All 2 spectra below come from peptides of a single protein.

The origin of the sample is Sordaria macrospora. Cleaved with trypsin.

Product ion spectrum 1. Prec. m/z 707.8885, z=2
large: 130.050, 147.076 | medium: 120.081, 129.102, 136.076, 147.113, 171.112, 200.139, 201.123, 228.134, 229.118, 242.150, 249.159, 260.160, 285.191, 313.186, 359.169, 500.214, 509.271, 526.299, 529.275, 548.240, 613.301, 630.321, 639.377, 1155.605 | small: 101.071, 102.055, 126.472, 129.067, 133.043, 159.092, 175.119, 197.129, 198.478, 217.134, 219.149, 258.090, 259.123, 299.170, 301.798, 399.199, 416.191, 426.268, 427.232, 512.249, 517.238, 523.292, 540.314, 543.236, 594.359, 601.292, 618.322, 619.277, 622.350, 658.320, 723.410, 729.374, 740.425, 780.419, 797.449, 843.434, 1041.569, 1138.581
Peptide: IGAALNVTGPFNIQ
Certainty: 99%
Not ruled out: nothing close
Ions assigned: 101.071 (immonium Q), 120.081 (immonium F), 129.067 (y(1)-H2O), 130.050 (y(1)-NH3), 147.076 (y(1)), 171.112 (b(2)), 200.139 (LN-CO internal), 201.123 (VT internal), 228.134 (LN internal), 242.150 (b(3)), 260.160 (y(2)), 285.191 (a(4)), 299.170 (ALN internal), 313.186 (b(4)), 359.169 (PFN internal), 416.191 (GPFN internal), 426.268 (b(5)), 523.292 (b(6)-NH3), 540.314 (b(6)), 601.292 (y(5)-NH3), 618.322 (y(5)), 622.350 (b(7)-NH3), 639.377 (b(7)), 658.320 (y(6)-NH3), 723.410 (b(8)-NH3), 740.425 (b(8)), 780.419 (b(9)-NH3), 797.449 (b(9)), 1041.569 (b(11)), 1138.581 (b(12)-NH3), 1155.605 (b(12))

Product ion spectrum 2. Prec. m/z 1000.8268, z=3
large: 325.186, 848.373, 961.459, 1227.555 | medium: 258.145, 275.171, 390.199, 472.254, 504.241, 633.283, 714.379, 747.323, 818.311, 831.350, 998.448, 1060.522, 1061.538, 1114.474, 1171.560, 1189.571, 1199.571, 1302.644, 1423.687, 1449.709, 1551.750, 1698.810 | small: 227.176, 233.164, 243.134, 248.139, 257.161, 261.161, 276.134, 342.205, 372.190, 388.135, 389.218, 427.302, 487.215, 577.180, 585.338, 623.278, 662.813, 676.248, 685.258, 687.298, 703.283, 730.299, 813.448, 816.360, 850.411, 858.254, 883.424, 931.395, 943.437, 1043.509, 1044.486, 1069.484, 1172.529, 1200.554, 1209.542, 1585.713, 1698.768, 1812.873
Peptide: GTADFLQEHDIPVQFLEVLTNENDQK
Certainty: 99%
Not ruled out: nothing close
Ions assigned: 233.164 (FL-CO internal), 243.134 (LE internal), 248.139 (QF-CO internal), 257.161 (y(2)-H2O), 258.145 (y(2)-NH3), 261.161 (FL internal), 275.171 (y(2)), 276.134 (QF internal), 325.186 (PVQ internal), 372.190 (y(3)-H2O), 389.218 (FLQ internal), 390.199 (y(3)), 472.254 (PVQF internal), 487.215 (y(4)-NH3), 504.241 (y(4)), 585.338 (PVQFL internal), 633.283 (y(5)), 662.813 (b(12)^2), 714.379 (PVQFLE internal), 730.299 (y(6)-NH3), 747.323 (y(6)), 831.350 (y(7)-NH3), 848.373 (y(7)), 943.437 (y(8)-H2O), 961.459 (y(8)), 1043.509 (y(9)-NH3), 1060.522 (y(9)), 1061.538 (y(18)-NH3^2), 1114.474 (b(10)), 1171.560 (y(10)-H2O), 1172.529 (y(10)-NH3), 1189.571 (y(10)), 1199.571 (a(11)), 1209.542 (b(11)-H2O), 1227.555 (b(11)), 1302.644 (y(11)), 1423.687 (b(13)), 1449.709 (y(12)), 1551.750 (b(14)), 1698.810 (b(15))

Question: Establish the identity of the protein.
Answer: Pyrimidine-specific carbamoyl phosphate synthase-aspartate carbamoyl transferase (SMACR_00930, A0A8S8ZWV7).